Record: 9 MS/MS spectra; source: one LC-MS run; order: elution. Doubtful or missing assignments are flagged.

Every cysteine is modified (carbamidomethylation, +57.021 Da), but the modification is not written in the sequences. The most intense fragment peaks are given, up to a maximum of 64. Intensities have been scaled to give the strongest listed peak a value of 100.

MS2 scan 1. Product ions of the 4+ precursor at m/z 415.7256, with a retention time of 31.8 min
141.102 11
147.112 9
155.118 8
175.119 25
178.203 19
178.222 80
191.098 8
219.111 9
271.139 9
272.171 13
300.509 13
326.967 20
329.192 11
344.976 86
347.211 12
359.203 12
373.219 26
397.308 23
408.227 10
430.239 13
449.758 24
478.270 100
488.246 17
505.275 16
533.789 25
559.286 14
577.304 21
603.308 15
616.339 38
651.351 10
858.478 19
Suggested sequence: KFAETQPK(gg)KDTPR (very likely, 95%)
Peak annotations: y1 at 175.119, int FA at 219.111, y2 at 272.171, b3 at 347.211, y3 at 373.219, y7++ at 478.270, y4 at 488.246, y8-NH3++ at 533.789, b5-H2O at 559.286, y5 at 616.339, y6 at 858.478

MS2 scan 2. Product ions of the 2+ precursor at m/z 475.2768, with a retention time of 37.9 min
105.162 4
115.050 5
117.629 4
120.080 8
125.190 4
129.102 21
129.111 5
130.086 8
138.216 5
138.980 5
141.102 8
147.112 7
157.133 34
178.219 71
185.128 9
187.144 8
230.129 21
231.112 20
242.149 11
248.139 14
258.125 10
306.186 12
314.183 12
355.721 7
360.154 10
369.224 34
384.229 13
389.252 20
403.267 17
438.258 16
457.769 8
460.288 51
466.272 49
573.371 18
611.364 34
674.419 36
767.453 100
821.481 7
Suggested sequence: QFTLAK(gg)K (near certain, 99%)
Peak annotations: imm(F) at 120.080, y1-H2O at 129.102, y1-NH3 at 130.086, y1 at 147.112, a2 at 248.139, b2-H2O at 258.125, b3-NH3 at 360.154, y2 at 389.252, y3 at 460.288, prec-H2O++ at 466.272, y4 at 573.371, y5 at 674.419, y6 at 821.481

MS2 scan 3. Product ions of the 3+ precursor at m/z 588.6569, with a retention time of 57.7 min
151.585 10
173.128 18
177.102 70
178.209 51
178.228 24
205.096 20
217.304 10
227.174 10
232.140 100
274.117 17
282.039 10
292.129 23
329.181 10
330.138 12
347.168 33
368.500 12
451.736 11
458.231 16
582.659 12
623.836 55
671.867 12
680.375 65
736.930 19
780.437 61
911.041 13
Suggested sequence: GFSLLATEDKEALKK(gg) (toss-up, 45%); GFSLLATEDKEALK(gg)K (long shot, 35%); GFSLLATEDK(gg)EALKK (long shot, 10%)
Peak annotations, taking the likeliest candidate: a2 at 177.102, b2 at 205.096, int LL at 227.174, b3-H2O at 274.117, b3 at 292.129, int KEA at 329.181, prec-H2O+++ at 582.659, y10++ at 623.836, y11-NH3++ at 671.867, y11++ at 680.375, y12++ at 736.930, y13++ at 780.437

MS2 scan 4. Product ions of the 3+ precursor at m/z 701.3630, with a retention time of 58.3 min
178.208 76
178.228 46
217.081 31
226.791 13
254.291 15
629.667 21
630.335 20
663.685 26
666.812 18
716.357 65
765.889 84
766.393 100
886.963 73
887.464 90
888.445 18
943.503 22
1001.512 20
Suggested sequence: TDIK(gg)VVDRDSEEAEIIR (very likely, 90%)
Peak annotations: b2 at 217.081, y12++ at 716.357, y13++ at 765.889, y13++ isotope at 766.393, y14++ at 886.963, y14++ isotope at 887.464, y15++ at 943.503

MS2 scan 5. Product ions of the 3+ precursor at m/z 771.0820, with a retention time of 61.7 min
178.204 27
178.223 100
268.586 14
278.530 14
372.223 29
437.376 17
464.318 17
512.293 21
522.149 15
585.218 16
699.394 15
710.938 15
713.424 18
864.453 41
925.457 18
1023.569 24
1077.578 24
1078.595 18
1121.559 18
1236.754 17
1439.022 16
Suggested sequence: LKPDEGGEVPVLNVSYK(gg)PQK (toss-up, 60%)
Peak annotations: y3 at 372.223, int PDEGGE at 585.218, y6 at 864.453, b9 at 925.457, y8 at 1077.578

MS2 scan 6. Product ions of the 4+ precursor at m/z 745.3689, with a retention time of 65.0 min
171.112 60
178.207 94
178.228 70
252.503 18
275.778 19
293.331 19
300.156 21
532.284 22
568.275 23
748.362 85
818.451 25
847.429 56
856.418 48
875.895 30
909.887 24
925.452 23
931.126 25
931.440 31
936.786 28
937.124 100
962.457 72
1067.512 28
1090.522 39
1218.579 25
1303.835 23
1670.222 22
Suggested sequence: AVEILK(gg)DAFKSNDSQQQDVSEFTHK (toss-up, 55%); AVEILKDAFK(gg)SNDSQQQDVSEFTHK (long shot, 35%)
Peak annotations, taking the likeliest candidate: b2 at 171.112, b3 at 300.156, y4 at 532.284, y6 at 748.362, y7 at 847.429, y23+++ at 936.786, y8 at 962.457, y9 at 1090.522, y10 at 1218.579

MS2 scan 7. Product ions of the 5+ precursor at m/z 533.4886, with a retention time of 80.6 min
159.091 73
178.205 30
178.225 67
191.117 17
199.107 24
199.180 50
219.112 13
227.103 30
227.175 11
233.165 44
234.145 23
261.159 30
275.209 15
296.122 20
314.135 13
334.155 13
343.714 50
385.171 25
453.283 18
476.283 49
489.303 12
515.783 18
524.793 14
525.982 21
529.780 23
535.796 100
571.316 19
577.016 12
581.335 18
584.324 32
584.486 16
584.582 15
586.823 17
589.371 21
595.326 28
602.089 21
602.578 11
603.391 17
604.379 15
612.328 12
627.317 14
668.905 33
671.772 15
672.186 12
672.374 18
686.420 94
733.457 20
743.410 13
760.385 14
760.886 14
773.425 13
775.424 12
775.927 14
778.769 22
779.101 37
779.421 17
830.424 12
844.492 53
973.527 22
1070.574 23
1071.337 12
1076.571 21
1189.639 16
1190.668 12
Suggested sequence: ESKKEDLVFIFWAPESAPLK(gg)SK (very likely, 95%)
Peak annotations: imm(W) at 159.091, int PE-CO at 199.107, int PE at 227.103, int FI-CO at 233.165, y2 at 234.145, int FI at 261.159, int PES-H2O at 296.122, int PES at 314.135, int FW at 334.155, y5++ at 343.714, int APES at 385.171, int PLK(gg) at 453.283, y3 at 476.283, b9-H2O++ at 529.780, y9++ at 535.796, y10++ at 571.316, b10-NH3++ at 586.823, y4 at 589.371, b10++ at 595.326, y5 at 686.420, b7 at 830.424, y7 at 844.492, y8 at 973.527, y9 at 1070.574, b9 at 1076.571, b10 at 1189.639

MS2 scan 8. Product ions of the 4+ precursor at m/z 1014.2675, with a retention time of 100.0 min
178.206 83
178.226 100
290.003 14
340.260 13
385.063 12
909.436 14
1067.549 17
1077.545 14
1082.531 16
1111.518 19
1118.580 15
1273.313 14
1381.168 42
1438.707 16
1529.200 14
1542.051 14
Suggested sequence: ILLLQNDPCLLPEVCLLYNKGEALYGYCNLK(gg)DK (toss-up, 50%); ILLLQNDPCLLPEVCLLYNKGEALYGYCNLKDK(gg) (long shot, 10%)
Peak annotations, taking the likeliest candidate: b3 at 340.260, b9 at 1067.549, y8 at 1111.518, y22++ at 1381.168

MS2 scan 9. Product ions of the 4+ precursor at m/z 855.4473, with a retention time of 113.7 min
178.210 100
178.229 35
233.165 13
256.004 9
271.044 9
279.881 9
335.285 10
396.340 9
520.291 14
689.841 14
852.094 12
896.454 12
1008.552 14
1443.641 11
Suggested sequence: FLAQLHGEPQQELLQCYLK(gg)DFILLTMR (toss-up, 60%)
Peak annotations: a2 at 233.165, y4 at 520.291, b12++ at 689.841, b8 at 896.454, y8 at 1008.552

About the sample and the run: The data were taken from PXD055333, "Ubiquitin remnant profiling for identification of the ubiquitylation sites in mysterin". Species: Homo sapiens. HEK293T lysates trypsin-digested; K-ε-GG ubiquitin remnant peptides enriched (PTMScan kit); EASY-nLC 1200 C18 120-min gradient; Orbitrap Fusion Lumos DDA, HCD 30%. The sample: strain: HEK293T; material: cells; genotype: mysterin RING finger and RZ finger mutant (H4014N/H4509A) overexpression; extract: K-ε-GG ubiquitin remnant peptide enrichment. Digestion enzyme: trypsin. The measurements used Orbitrap Fusion Lumos as the mass spectrometer and HCD for fragmentation.